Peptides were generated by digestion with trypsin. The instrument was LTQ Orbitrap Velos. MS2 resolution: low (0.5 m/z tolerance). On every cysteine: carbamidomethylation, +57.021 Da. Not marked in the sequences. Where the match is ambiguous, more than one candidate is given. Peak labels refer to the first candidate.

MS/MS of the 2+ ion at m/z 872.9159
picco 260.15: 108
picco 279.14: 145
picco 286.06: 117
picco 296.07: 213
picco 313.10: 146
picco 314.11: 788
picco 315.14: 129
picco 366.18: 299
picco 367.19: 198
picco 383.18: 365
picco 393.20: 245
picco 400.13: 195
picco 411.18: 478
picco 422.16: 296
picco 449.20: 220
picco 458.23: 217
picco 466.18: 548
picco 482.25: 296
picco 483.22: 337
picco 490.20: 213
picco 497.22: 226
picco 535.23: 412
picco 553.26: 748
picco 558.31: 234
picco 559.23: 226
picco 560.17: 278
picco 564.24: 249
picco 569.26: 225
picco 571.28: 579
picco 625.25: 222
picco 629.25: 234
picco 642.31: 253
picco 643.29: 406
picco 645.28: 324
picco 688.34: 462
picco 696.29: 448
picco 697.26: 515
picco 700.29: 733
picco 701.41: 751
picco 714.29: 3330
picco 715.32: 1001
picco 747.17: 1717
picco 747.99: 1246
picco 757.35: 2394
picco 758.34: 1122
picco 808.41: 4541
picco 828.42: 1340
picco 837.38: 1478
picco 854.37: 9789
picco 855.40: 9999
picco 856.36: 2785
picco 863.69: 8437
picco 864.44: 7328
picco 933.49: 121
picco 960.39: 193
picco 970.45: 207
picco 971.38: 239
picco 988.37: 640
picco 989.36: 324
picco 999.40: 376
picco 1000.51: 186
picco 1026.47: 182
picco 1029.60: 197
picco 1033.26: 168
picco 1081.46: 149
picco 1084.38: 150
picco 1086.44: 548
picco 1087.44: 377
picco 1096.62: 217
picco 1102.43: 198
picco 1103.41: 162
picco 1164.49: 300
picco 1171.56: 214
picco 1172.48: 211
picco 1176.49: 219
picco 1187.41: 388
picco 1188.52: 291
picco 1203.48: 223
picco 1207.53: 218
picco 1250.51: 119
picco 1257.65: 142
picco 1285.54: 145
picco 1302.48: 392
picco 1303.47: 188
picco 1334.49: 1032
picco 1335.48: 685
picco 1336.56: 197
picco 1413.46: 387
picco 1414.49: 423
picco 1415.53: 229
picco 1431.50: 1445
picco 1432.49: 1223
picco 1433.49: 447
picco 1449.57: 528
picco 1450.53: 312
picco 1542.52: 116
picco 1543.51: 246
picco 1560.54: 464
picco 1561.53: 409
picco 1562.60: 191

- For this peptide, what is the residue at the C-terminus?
  The residue is arginine (R).

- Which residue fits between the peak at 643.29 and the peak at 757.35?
  The separation is 114.06, consistent with asparagine (N) at residue mass 114.04.

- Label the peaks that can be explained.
  y2 +ER(+10) 314.11; y5 +TVE 643.29; y6 +N 757.35; y8 +LE 999.40; y9 +S 1086.44; y10 +T 1187.41; y11 +F 1334.49; y12 +D 1449.57; y13++ +R(+10) 808.41; b3 +ER(+10)D 411.18; b4 +F 558.31; b8 988.37; b9 +N 1102.43; b10 +T 1203.48; b11 +V 1302.48; b12 +E 1431.50; b13 +E 1560.54; y5-H2O 625.25; b3-H2O 393.20; b5-NH3 642.31; b8-H2O 970.45; b8-NH3 971.38; b12-H2O 1413.46; b12-NH3 1414.49; b13-NH3 1543.51; a3 383.18; precursor-H2O++ 863.69; y6 M+1 758.34; b8 M+1 989.36; y8 M+1 1000.51; y9 M+1 1087.44; b9 M+1 1103.41; y10 M+1 1188.52; b11 M+1 1303.47; y11 M+1 1335.48; b12-NH3 M+1 1415.53; b12 M+1 1432.49; y12 M+1 1450.53; b13 M+1 1561.53

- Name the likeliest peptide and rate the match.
  ER(+10)DFTSLENTVEER(+10)
Est. probability: 99%

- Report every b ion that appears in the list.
  b3, b4, b8, b9, b10, b11, b12 and b13.

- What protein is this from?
  Cytoskeleton-associated protein 4 (CKAP4, Q07065), residues 227 to 240.